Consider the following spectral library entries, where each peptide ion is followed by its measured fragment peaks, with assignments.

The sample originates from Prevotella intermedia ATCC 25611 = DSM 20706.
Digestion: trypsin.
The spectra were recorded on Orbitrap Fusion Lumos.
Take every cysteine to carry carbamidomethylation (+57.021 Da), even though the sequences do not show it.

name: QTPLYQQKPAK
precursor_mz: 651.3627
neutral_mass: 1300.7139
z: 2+
mz_values: [101.070, 129.102, 136.075, 140.070, 147.112, 175.118, 183.148, 184.107, 185.091, 202.118, 211.143, 212.102, 213.086, 218.149, 228.133, 230.113, 240.134, 257.124, 257.160, 292.129, 310.139, 315.202, 368.192, 374.207, 395.228, 416.255, 420.186, 423.223, 443.297, 472.797, 475.297, 488.283, 502.266, 536.810, 570.631, 570.968, 571.354, 604.339, 613.318, 613.652, 620.793, 630.323, 633.352, 633.851, 642.357, 642.856, 681.403, 682.389, 699.413, 703.407, 731.397, 758.417, 799.927, 831.503, 854.949, 855.446, 862.476, 863.954, 969.510, 975.559, 976.564, 1010.449, 1072.611, 1123.534]
intensity_values: [8, 47, 7, 25, 17, 11, 35, 33, 40, 34, 26, 40, 14, 9, 18, 31, 7, 8, 9, 17, 21, 54, 7, 10, 10, 9, 7, 13, 16, 8, 7, 7, 10, 100, 7, 6, 15, 25, 14, 12, 8, 16, 7, 19, 30, 54, 7, 14, 25, 35, 19, 26, 24, 22, 9, 21, 60, 7, 6, 12, 14, 15, 93, 9]
annotation: ["a(1)", "y(1)-H2O", "Imm-Y", null, "y(1)", null, "internal-PL-CO", null, null, "a(2)", "internal-PL", "b(2)-H2O", "b(2)-NH3", "y(2)", null, "b(2)", null, "internal-QQ", "internal-QK", "internal-YQ", "b(3)-NH3", "y(3)", null, "internal-PLY", null, null, "internal-YQQ", "b(4)-NH3", "y(4)", null, null, "y(8)^2", "internal-PLYQ", "y(9)^2", null, null, "y(5)", null, null, null, null, "internal-PLYQQ", null, null, "precursor-H2O^2", null, null, "y(6)-NH3", "y(6)", null, null, "internal-PLYQQK", null, null, null, null, "y(7)", null, "b(8)-H2O", "y(8)", "y(8) 13C", null, "y(9)", null]
Confidence: high

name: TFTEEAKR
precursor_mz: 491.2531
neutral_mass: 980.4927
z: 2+
mz_values: [84.080, 86.096, 101.071, 110.071, 120.080, 129.102, 141.102, 147.113, 148.909, 148.923, 148.928, 148.937, 157.133, 175.119, 176.107, 177.102, 178.246, 183.113, 200.139, 203.102, 203.118, 211.108, 221.128, 228.134, 229.093, 231.097, 231.113, 242.186, 249.123, 251.134, 262.151, 271.529, 332.161, 334.677, 342.178, 350.169, 358.190, 367.196, 374.251, 398.724, 431.724, 440.730, 442.724, 443.226, 451.724, 460.728, 473.240, 481.248, 482.248, 503.294, 507.775, 632.336, 645.313, 678.365, 689.357, 715.365, 716.359, 733.383, 743.369, 789.388, 880.449, 883.437, 884.440, 885.443]
intensity_values: [6, 19, 4, 5, 12, 22, 3, 3, 2, 7, 3, 2, 2, 13, 3, 4, 2, 4, 5, 2, 2, 3, 100, 6, 5, 3, 2, 2, 24, 2, 2, 2, 2, 2, 3, 3, 6, 14, 8, 5, 5, 10, 3, 5, 3, 3, 3, 2, 14, 16, 3, 25, 3, 2, 2, 2, 6, 94, 2, 2, 4, 3, 12, 16]
annotation: ["Imm-K-NH3", null, null, null, "Imm-F", null, null, null, null, null, null, null, null, "y(1)", null, null, null, null, "internal-AK", "internal-TE-CO", null, null, "a(2)", null, null, "internal-TE", "b(2)-H2O", null, "b(2)", null, null, null, "b(3)-H2O", null, null, "b(3)", "y(6)-H2O^2", "y(6)^2", "y(3)", null, "y(7)-H2O^2", "y(7)^2", null, null, null, null, null, null, "precursor-H2O^2", "y(4)", null, "y(5)", null, null, null, null, "y(6)-NH3", "y(6)", null, null, "y(7)", null, null, null]
Confidence: high

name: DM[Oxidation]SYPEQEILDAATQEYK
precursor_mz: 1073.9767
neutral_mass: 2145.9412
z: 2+
mz_values: [120.080, 129.102, 136.075, 147.112, 171.077, 182.044, 185.128, 199.071, 199.107, 227.102, 230.113, 242.150, 246.043, 258.108, 263.069, 268.092, 277.117, 286.103, 310.176, 314.080, 332.091, 350.101, 355.161, 359.156, 371.193, 421.207, 437.149, 439.218, 461.237, 467.159, 484.203, 485.169, 495.154, 550.251, 567.278, 569.291, 597.287, 668.325, 710.369, 739.361, 809.387, 810.398, 817.897, 825.399, 896.434, 899.427, 925.424, 967.475, 1038.510, 1151.590, 1196.576, 1214.583, 1263.619, 1280.635, 1313.653, 1325.611, 1391.668, 1408.689, 1426.732, 1445.653, 1537.735, 1616.771, 1617.771, 1634.788]
intensity_values: [7, 6, 7, 8, 5, 27, 6, 8, 6, 15, 5, 9, 10, 11, 84, 7, 7, 11, 21, 11, 100, 58, 31, 8, 6, 9, 6, 8, 5, 24, 31, 13, 18, 7, 11, 8, 18, 31, 7, 21, 7, 38, 17, 17, 8, 6, 35, 7, 46, 23, 5, 5, 5, 20, 7, 5, 8, 11, 6, 8, 8, 6, 14, 87]
annotation: [null, "y(1)-H2O", "Imm-Y", "y(1)", null, null, null, "b(2)-CH4SO", "internal-PE-CO", "internal-PE", "internal-TQ", null, null, "internal-EQ", "b(2)", null, null, "b(3)-CH4SO", "y(2)", null, "b(3)-H2O", "b(3)", "internal-PEQ", "internal-TQE", "internal-QEI", "y(3)-H2O", null, "y(3)", null, null, "internal-PEQE", null, "b(4)-H2O", "y(4)-NH3", "y(4)", null, "internal-PEQEI", "y(5)", "internal-PEQEIL", "y(6)", "y(14)-NH3^2", "y(7)", "y(14)^2", null, null, "y(15)^2", "y(8)", null, "y(9)", "y(10)", null, null, "y(11)-NH3", "y(11)", null, null, "y(12)-NH3", "y(12)", null, null, "y(13)", "y(14)-H2O", "y(14)-NH3", "y(14)"]
Confidence: high

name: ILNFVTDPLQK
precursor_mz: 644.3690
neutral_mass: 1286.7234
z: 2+
mz_values: [92.381, 104.052, 110.071, 110.368, 118.124, 119.190, 119.244, 120.080, 129.102, 136.075, 147.113, 150.769, 175.119, 183.149, 192.116, 199.180, 199.301, 201.124, 211.144, 227.175, 228.134, 234.124, 251.102, 257.160, 258.961, 262.119, 275.171, 279.097, 339.203, 340.563, 341.218, 343.161, 361.187, 375.201, 377.184, 460.292, 485.308, 488.285, 495.154, 499.299, 534.304, 537.727, 542.291, 546.592, 600.335, 654.291, 654.351, 701.383, 761.587, 800.452, 809.431, 888.452, 910.478, 947.517, 957.500, 1009.544, 1044.533, 1045.541, 1061.561, 1174.635]
intensity_values: [3, 4, 6, 3, 4, 3, 3, 12, 13, 17, 10, 4, 14, 7, 5, 65, 5, 7, 8, 42, 9, 20, 40, 8, 6, 13, 11, 27, 17, 6, 30, 5, 9, 10, 7, 9, 100, 6, 6, 12, 28, 6, 6, 6, 11, 6, 9, 58, 7, 50, 24, 6, 53, 26, 7, 22, 10, 12, 55, 9]
annotation: [null, null, null, null, null, null, null, "Imm-F", "y(1)-H2O", null, "y(1)", null, null, "internal-PL-CO", null, "a(2)", null, "internal-VT", "internal-PL", "b(2)", "internal-LN", "internal-NF-CO", null, "y(2)-H2O", null, "internal-NF", "y(2)", null, "internal-PLQ", null, "b(3)", null, "internal-NFV", "internal-LNF", null, "a(4)", "y(4)", "b(4)", null, null, null, null, null, null, "y(5)", null, null, "y(6)", null, "y(7)", null, null, null, "y(8)", null, null, "y(9)-NH3", "y(9)-NH3 13C", "y(9)", "y(10)"]
Confidence: high